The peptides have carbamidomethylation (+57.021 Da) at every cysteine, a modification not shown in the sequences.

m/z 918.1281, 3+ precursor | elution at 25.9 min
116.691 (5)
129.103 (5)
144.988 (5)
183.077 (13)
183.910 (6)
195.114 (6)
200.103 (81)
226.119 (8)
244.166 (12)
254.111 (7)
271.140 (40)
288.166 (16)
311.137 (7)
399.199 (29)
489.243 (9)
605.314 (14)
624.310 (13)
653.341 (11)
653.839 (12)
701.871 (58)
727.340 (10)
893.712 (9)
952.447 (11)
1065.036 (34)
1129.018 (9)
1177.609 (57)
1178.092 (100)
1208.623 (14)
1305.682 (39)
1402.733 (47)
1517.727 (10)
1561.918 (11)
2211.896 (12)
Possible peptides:
- AQAQPQPANAASTNPPPPETSNPNKPK (confidence 90%)
Modified residues: none
Molecular formula: C117H186N36O41
Calculated mass: 2751.3576 Da
Mass error: +1.8 ppm
Observed mass: 2751.362 Da
Order not shown by the fragments: A1-Q2, P5-Q6, P7-N14, P17-K25, P26-K27
Fragment annotation: 129.103 y(1)-H2O+ | 183.077 b(2)-NH3+ | 195.114 PP internal | 200.103 b(2)+ | 226.119 QP internal | 244.166 y(2)+ | 254.111 b(3)-NH3+ | 271.140 b(3)+ | 399.199 b(4)+ | 624.310 b(6)+ | 653.341 y(12)++ | 653.839 y(12)++ 13C | 701.871 y(13)++ | 1065.036 y(21)++ | 1208.623 y(11)+ | 1305.682 y(12)+ | 1402.733 y(13)+

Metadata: Sample: Homo sapiens. Acquired with HCD fragmentation.